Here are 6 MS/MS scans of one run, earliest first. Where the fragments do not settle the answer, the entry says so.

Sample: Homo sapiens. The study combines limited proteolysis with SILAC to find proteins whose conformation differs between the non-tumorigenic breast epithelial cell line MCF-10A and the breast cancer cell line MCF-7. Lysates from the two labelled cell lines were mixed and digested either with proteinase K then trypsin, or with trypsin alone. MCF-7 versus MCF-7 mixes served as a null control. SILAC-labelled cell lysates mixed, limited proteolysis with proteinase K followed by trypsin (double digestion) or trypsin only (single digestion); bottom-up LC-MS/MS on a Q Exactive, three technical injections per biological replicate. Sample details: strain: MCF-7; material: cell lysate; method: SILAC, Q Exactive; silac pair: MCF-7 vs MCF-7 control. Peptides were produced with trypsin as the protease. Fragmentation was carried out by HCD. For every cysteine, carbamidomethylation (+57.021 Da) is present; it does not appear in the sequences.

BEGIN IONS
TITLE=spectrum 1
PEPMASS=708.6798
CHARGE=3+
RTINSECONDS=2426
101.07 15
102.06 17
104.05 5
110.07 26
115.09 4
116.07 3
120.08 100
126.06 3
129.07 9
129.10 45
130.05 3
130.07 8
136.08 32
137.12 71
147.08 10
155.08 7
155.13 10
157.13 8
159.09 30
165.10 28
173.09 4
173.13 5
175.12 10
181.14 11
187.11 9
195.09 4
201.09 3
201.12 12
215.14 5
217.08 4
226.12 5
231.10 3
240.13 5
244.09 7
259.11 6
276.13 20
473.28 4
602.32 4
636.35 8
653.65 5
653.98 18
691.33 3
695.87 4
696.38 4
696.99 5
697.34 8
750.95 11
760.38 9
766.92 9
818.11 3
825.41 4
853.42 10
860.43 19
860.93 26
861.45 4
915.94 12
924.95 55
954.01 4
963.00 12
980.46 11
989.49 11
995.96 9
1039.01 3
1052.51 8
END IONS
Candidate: FQEAEERPKMFEELGQR
Estimated confidence: very strong, 99%
Labelled peaks: 101.07 -> imm Q | 102.06 -> imm E | 104.05 -> imm M | 120.08 -> imm F | 175.12 -> y1 | 259.11 -> b2-NH3 | 276.13 -> b2 | 473.28 -> y4 | 602.32 -> y5 | 695.87 -> y11 2+ | 697.34 -> b11 2+ | 760.38 -> y12 2+ | 860.43 -> y14 2+ | 915.94 -> y15-H2O 2+ | 924.95 -> y15 2+ | 980.46 -> y16-NH3 2+

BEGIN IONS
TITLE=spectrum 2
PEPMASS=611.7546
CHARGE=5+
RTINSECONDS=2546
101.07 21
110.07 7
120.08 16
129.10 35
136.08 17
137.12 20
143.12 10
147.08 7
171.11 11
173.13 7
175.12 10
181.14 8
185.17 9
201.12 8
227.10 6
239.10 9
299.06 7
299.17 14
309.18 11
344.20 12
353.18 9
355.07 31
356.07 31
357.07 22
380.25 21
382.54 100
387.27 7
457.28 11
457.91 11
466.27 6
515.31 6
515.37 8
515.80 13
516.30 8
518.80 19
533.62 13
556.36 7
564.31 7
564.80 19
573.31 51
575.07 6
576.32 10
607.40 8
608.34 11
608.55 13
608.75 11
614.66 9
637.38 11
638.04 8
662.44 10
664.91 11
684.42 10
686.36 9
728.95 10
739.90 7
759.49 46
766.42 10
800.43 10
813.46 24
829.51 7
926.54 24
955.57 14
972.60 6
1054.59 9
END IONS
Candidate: RLIGRRYDDPEVQKDIKNVPFKIVR
Estimated confidence: very strong, 99%
Labelled peaks: 101.07 -> imm Q | 120.08 -> imm F | 136.08 -> imm Y | 143.12 -> IG-CO internal | 171.11 -> IG internal | 175.12 -> y1 | 227.10 -> PE internal | 344.20 -> b8 3+ | 380.25 -> y6 2+ | 382.54 -> b9 3+ | 387.27 -> y3 | 457.91 -> b11 3+ | 515.37 -> y4 | 515.80 -> b8 2+ | 533.62 -> b13 3+ | 564.31 -> b9-H2O 2+ | 564.80 -> b9-NH3 2+ | 573.31 -> b9 2+ | 576.32 -> b14 3+ | 607.40 -> y10 2+ | 608.34 -> precursor-NH3 5+ | 614.66 -> b15 3+ | 637.38 -> y16 3+ | 662.44 -> y5 | 664.91 -> y11 2+ | 686.36 -> b11 2+ | 728.95 -> y12 2+ | 759.49 -> y6 | 955.57 -> y16 2+ | 972.60 -> y8

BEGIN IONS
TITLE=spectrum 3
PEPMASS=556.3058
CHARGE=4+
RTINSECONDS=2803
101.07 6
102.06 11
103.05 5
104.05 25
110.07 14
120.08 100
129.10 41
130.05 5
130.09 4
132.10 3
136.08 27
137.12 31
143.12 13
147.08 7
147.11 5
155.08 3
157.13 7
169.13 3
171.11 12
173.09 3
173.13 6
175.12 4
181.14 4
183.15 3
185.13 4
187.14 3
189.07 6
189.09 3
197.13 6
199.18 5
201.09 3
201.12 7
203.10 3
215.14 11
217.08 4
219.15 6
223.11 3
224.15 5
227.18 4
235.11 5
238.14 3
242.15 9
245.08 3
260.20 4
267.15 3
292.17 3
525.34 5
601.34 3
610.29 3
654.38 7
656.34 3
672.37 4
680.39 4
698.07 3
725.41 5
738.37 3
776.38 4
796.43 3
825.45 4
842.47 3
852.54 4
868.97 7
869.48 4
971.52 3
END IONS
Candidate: MGLALSSLNKHVEAVAYYKK
Estimated confidence: strong, 90%
Labelled peaks: 102.06 -> imm E | 104.05 -> imm M | 110.07 -> imm H | 129.10 -> y1-H2O | 130.09 -> y1-NH3 | 136.08 -> imm Y | 147.11 -> y1 | 189.07 -> b2 | 242.15 -> GLA internal | 601.34 -> y4 | 672.37 -> y5 | 825.45 -> y14 2+ | 842.47 -> y7 | 868.97 -> y15 2+ | 971.52 -> y8

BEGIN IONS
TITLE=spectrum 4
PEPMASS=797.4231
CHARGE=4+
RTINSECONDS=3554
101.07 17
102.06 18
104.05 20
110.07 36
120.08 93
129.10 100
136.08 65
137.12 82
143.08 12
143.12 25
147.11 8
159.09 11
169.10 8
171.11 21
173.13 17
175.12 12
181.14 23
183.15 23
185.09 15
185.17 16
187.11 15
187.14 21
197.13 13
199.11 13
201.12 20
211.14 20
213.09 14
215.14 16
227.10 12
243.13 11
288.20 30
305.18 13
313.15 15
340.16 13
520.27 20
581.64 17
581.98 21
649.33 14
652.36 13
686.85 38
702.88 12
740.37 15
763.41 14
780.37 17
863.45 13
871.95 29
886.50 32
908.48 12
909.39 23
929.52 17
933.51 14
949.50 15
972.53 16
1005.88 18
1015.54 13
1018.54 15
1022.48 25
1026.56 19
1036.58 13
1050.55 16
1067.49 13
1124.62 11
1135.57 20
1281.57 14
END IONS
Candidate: VLEKTKQFIDSNPNQPLVILEMESGASAK
Estimated confidence: strong, 90%
Labelled peaks: 101.07 -> imm Q | 102.06 -> imm E | 104.05 -> imm M | 120.08 -> imm F | 129.10 -> y1-H2O | 147.11 -> y1 | 185.17 -> a2 | 201.12 -> y2-NH3 | 305.18 -> y3 | 340.16 -> PNQ internal | 520.27 -> y6 | 581.64 -> b15 3+ | 581.98 -> b15 3+ M+1 | 649.33 -> y7 | 780.37 -> y8 | 863.45 -> b15-NH3 2+ | 871.95 -> b15 2+ | 909.39 -> y9 | 949.50 -> y18 2+ | 1022.48 -> y10 | 1026.56 -> b18 2+ | 1135.57 -> y11

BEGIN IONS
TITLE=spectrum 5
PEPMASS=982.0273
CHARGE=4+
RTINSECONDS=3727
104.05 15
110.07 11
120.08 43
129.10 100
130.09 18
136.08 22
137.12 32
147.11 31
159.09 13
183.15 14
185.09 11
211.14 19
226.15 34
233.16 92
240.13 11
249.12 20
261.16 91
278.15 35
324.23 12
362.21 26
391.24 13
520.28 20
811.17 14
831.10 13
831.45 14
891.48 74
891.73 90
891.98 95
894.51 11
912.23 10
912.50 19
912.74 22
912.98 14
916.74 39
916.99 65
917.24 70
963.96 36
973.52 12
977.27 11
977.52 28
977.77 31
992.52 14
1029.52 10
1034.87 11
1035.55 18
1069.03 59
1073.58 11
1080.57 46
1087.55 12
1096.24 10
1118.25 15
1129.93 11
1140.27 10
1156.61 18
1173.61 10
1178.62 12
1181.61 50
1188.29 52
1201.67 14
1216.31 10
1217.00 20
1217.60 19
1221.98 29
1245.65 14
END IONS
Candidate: IFTPLLHQ[Deamidated]IELEKPKPIPYIYGSRGPTEADELMK
Estimated confidence: weak, 60%
Close rivals: IFTPLLHQIELEKPKPIPYIYGSRGPTEADELMK picked at isotope +1, very weak, 30%
Deamidation and a 13C precursor both add about 1 Da.
Labelled peaks, taking the likeliest candidate: 104.05 -> imm M | 110.07 -> imm H | 120.08 -> imm F | 129.10 -> y1-H2O | 130.09 -> y1-NH3 | 136.08 -> imm Y | 147.11 -> y1 | 233.16 -> a2 | 261.16 -> b2 | 278.15 -> y2 | 324.23 -> PLL internal | 362.21 -> b3 | 391.24 -> y3 | 520.28 -> y4 | 891.73 -> y31 4+ | 891.98 -> y31 4+ M+1 | 916.99 -> y32 4+ | 917.24 -> y32 4+ M+1 | 963.96 -> y17 2+ | 977.52 -> precursor-H2O 4+ | 977.77 -> precursor-NH3 4+ | 1069.03 -> y19 2+ | 1181.61 -> y21 2+ | 1245.65 -> y22 2+

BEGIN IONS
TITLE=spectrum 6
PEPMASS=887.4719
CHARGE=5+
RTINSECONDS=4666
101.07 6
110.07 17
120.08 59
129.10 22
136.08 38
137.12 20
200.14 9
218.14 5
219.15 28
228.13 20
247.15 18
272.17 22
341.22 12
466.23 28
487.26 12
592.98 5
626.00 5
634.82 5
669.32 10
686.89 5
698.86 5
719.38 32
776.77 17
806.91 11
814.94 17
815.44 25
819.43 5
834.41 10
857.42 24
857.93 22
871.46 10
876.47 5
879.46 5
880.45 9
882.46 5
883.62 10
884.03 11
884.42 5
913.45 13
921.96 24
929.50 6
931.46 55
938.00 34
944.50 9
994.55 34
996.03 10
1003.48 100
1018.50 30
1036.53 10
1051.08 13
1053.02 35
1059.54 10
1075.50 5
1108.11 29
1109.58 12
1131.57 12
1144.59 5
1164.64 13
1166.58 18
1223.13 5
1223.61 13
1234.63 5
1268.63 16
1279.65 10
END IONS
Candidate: VFAENKEIQKLAEQFVLLNLVYETTDKHLSPDGQYVPR picked at isotope +1
Estimated confidence: strong, 90%
Labelled peaks: 101.07 -> imm Q | 110.07 -> imm H | 120.08 -> imm F | 136.08 -> imm Y | 200.14 -> LN-CO internal | 219.15 -> a2 | 228.13 -> LN internal | 247.15 -> b2 | 272.17 -> y2 | 341.22 -> LLN internal | 466.23 -> y8 2+ | 634.82 -> y11 2+ | 669.32 -> y17 3+ | 698.86 -> y12 2+ | 719.38 -> y6 | 776.77 -> b20 3+ | 806.91 -> y14 2+ | 814.94 -> b14 2+ | 815.44 -> b14 2+ M+1 | 834.41 -> y7 | 857.42 -> y15 2+ | 879.46 -> b15-H2O 2+ | 913.45 -> y8-H2O | 921.96 -> y16 2+ | 929.50 -> b16-NH3 2+ | 931.46 -> y8 | 938.00 -> b16 2+ | 994.55 -> b17 2+ | 1003.48 -> y17 2+ | 1018.50 -> y9 | 1051.08 -> b18 2+ | 1053.02 -> y18 2+ | 1059.54 -> b9 | 1108.11 -> b19 2+ | 1131.57 -> y10 | 1164.64 -> b20 2+ | 1166.58 -> y20 2+ | 1223.13 -> y21 2+ | 1268.63 -> y11 | 1279.65 -> y22 2+